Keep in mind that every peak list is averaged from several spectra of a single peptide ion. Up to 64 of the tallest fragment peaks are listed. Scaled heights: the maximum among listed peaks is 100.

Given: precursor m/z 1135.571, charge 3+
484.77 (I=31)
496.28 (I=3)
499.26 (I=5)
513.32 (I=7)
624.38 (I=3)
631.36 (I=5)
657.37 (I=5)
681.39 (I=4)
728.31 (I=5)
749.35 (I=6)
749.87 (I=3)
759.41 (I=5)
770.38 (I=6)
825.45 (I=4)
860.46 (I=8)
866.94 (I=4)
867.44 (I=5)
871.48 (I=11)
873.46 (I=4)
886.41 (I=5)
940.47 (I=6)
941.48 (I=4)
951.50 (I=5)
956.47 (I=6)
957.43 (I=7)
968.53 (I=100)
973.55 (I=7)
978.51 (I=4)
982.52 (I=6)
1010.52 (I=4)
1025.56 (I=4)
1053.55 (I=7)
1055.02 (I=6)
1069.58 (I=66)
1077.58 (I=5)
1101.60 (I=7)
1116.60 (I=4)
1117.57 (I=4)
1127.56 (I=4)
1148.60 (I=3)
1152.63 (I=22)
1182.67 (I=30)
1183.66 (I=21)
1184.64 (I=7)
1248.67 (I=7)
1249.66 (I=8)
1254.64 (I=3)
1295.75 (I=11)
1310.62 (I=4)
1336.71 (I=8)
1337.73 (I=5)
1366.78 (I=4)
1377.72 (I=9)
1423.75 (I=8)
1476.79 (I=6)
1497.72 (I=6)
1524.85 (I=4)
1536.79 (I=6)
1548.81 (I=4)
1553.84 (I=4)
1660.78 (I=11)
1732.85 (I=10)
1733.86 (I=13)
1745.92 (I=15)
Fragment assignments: {"y5": 631.36, "y6": 759.41, "y7": 860.46, "y8": 973.55, "y9": 1101.60, "y10": 1248.67, "y11": 1377.72, "y12": 1476.79, "y15": 1745.92, "y15^2": 873.46, "y17-H2O^2": 1010.52, "b18-NH3^2": 956.47, "y10+i": 1249.66}
Likeliest peptide: RLGGNGDVWLNANEYPTAVEFQLTQQTLNR 0.90
PTMs: none
Elemental formula: C149H230N44O48
Monoisotopic mass: 3403.6909 Da
Backbone bonds with an ion: 9 of 29
Protein's organism: Escherichia coli
Order not shown by the fragments: R1-Y15, P16-A18, Q26-R30

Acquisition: The sample derives from Escherichia coli. Frag. method: HCD.